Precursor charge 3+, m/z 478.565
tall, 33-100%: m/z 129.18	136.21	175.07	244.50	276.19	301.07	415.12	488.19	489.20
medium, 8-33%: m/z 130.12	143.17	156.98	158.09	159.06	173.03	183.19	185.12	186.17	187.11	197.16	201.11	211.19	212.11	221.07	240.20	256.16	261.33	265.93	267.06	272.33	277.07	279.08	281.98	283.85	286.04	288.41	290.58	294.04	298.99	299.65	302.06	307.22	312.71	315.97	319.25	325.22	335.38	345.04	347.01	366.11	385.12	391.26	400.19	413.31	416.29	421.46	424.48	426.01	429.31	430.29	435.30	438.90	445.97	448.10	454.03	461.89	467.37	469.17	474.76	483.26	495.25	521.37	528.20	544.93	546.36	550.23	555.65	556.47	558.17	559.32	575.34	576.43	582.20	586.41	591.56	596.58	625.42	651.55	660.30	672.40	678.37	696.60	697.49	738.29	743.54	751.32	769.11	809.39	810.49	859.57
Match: NWNPIAYSPDTR (confident, 99%)
Elemental formula: C64H92N18O20
Monoisotopic mass: 1432.6735 Da
Matched intensity: 27%
Cleavages seen: 10 of 11
Precursor neutral mass: 1432.673 Da
Peak annotations: 136.21 Imm-Y; 159.06 Imm-W; 175.07 y1+; 244.50 y4++; 276.19 y2+; 301.07 b2+; 415.12 b3+; 416.29 b3+ isotope; 430.29 b7++; 461.89 y8++; 488.19 y4+; 660.30 y11++; 738.29 y6+; 809.39 y7+; 810.49 y7+ isotope

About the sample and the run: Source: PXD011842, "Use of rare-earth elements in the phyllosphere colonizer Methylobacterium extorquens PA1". Sampled organism(s): Methylorubrum extorquens PA1. Experimental condition: strain: PA1; material: bacterial cells; setting: in planta (Arabidopsis thaliana phyllosphere). The proteins had been digested by trypsin. MS2 spectra: HCD, acquired on Orbitrap Fusion. Fragment m/z values are accurate only to about 0.5.